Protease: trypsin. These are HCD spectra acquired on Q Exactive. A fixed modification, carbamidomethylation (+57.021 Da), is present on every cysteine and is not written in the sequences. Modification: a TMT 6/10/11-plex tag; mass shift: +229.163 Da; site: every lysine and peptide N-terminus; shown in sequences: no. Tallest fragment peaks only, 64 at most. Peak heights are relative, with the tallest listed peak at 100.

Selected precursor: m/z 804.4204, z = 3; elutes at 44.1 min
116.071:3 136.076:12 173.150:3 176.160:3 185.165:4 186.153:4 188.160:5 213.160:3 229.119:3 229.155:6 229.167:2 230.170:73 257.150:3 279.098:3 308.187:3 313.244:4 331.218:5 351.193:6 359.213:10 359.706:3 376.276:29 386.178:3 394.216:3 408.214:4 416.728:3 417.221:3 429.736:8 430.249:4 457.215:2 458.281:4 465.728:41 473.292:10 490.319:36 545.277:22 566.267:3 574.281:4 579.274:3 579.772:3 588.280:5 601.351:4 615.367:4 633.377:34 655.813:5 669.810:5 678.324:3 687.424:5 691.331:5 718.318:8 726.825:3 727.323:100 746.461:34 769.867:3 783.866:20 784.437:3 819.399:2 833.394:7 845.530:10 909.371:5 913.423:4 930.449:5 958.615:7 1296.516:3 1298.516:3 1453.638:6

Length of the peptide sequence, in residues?
The peptide has 17 residues.

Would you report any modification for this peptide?
Reportable modification: yes; methylation on E15.

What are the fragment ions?
136.076 [Imm-Y], 185.165 [internal LV-CO], 213.160 [internal LV], 229.119 [internal DL], 229.155 [internal LE(+14.02)-CO], 230.170 [whole tag], 257.150 [internal LE(+14.02)], 279.098 [internal YD], 308.187 [y3-H2O^2], 331.218 [a1], 351.193 [b4^2], 359.213 [b1], 376.276 [y1], 386.178 [internal DRN], 408.214 [b5^2], 430.249 [b2], 457.215 [b6-NH3^2], 465.728 [b6^2], 473.292 [y2-NH3], 490.319 [y2], 545.277 [b3], 579.274 [b9-H2O^2], 579.772 [b9-H2O^2 13C], 588.280 [b9^2], 615.367 [y3-H2O], 633.377 [y3], 669.810 [b10^2], 718.318 [b11-H2O^2], 727.323 [b11^2], 746.461 [y4], 783.866 [b12^2], 833.394 [b13^2], 845.530 [y5], 913.423 [b6-NH3], 930.449 [b6], 958.615 [y6], 1453.638 [b11]

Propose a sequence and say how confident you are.
EADRNDSGTYDLVLE(+14.02)NK
Certainty: fairly confident